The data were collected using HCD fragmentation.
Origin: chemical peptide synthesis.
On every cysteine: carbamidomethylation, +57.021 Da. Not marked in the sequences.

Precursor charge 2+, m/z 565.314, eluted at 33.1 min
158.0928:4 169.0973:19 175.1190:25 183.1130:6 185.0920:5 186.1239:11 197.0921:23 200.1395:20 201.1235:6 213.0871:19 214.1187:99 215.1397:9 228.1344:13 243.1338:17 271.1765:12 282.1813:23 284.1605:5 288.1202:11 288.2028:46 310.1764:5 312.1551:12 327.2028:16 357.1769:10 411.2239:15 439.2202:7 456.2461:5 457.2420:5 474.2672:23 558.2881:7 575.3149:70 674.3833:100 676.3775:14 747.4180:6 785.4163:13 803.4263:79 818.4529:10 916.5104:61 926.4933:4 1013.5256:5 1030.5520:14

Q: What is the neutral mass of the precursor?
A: 1128.613 Da, calculated as (m/z − 1.00728) × 2.

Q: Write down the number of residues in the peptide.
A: It has 10 residues.

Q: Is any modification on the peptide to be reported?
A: Nope.

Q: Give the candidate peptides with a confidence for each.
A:
1) VNLEVTGEIR (99%)

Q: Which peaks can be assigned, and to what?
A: y(1) at 175.12; y(2) at 288.20; y(4) at 474.27; y(5) at 575.31; y(6) at 674.38; y(7) at 803.43; y(8) at 916.51; y(9) at 1030.55; b(2) at 214.12; b(3) at 327.20; b(4) at 456.25; y(1)-NH3 at 158.09; y(2)-NH3 at 271.18; y(4)-NH3 at 457.24; y(5)-NH3 at 558.29; y(7)-H2O at 785.42; y(9)-NH3 at 1013.53; b(2)-NH3 at 197.09; b(3)-NH3 at 310.18; b(4)-NH3 at 439.22; a(2) at 186.12; internal-VT-H2O at 183.11; internal-NL-CO at 200.14; internal-VT at 201.12; internal-LE-CO at 215.14; internal-NL at 228.13; internal-LE at 243.13; internal-TGE at 288.12; internal-NLE at 357.18

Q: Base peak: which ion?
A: What appears at m/z 674.3833 is y(6), namely the last 6 residues (VTGEIR), charge 1+.